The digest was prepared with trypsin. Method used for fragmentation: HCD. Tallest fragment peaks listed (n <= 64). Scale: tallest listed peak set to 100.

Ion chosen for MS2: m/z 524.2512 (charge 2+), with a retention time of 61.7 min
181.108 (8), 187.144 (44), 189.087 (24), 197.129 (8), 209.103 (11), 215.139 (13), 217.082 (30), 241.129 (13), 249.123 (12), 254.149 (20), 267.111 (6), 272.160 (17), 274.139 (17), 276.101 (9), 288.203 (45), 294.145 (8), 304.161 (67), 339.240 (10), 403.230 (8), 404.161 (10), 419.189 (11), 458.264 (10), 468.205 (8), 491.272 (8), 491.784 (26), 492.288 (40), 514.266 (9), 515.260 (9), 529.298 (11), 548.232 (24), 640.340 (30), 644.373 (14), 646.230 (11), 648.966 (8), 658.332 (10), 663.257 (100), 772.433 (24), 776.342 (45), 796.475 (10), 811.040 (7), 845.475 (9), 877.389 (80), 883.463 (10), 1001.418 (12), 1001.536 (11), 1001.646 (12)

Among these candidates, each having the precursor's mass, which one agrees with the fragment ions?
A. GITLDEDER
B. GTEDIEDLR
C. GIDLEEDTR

Final answer: A, GITLDEDER. Compare the matched b and y ions: 7 for A, 2 for B and 1 for C.

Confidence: 0.99
Annotated peaks: 304.16 is y2 | 419.19 is y3 | 548.23 is y4 | 663.26 is y5 | 776.34 is y6 | 877.39 is y7 | 272.16 is b3 | 646.23 is y5-NH3 | 254.15 is b3-H2O | 187.14 is IT-CO internal | 197.13 is IT-H2O internal | 215.14 is IT internal
Apparently also in the isolation window: M[+15.9949]QQLQDLR (2+), giving 276.10 is b2 | 288.20 is y2 | 403.23 is y3 | 404.16 is b3 | 644.37 is y5 | 772.43 is y6